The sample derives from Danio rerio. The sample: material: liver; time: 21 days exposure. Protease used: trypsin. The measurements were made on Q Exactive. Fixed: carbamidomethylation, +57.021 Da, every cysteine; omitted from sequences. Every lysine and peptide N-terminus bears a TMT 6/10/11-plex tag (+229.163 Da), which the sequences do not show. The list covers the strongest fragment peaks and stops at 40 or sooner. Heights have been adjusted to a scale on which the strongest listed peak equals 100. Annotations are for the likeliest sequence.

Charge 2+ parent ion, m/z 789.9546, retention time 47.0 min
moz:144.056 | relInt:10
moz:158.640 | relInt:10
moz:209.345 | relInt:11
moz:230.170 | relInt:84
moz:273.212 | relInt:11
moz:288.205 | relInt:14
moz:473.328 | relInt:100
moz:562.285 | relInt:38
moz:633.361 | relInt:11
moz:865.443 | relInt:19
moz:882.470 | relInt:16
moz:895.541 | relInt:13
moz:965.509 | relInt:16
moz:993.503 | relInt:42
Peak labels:
230.170,tag ion
273.212,a(1)
473.328,y(2)
562.285,b(3)
865.443,b(6)
965.509,a(7)
993.503,b(7)
Leading candidate: ATCVFGQLPK [highly likely, 90%]
Theoretical neutral mass: 1577.9005 Da | Precursor mass error: -3.7 ppm | Matched intensity: 78% | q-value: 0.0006 | From protein: Glutathione S-transferase (gstp1.2, Q9DDU5) | Position in protein: 46-55 | Organism: Danio rerio